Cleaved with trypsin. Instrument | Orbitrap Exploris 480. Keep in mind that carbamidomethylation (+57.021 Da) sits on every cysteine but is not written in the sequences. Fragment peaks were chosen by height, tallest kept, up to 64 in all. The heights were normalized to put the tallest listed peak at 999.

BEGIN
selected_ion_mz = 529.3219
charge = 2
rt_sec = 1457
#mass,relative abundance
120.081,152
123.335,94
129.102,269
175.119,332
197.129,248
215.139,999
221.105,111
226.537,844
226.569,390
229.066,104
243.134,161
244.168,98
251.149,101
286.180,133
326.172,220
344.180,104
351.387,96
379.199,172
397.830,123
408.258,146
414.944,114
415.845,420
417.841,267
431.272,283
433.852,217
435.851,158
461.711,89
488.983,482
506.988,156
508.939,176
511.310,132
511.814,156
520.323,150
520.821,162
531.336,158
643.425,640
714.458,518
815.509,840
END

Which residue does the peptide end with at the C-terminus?
The residue is arginine (R).

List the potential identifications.
ELTALVQKR
Confidence: confident, 99%

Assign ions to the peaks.
175.119 (y1); 431.272 (y3); 643.425 (y5); 714.458 (y6); 815.509 (y7); 408.258 (y7 2+); 243.134 (b2); 344.180 (b3); 326.172 (b3-H2O); 215.139 (a2)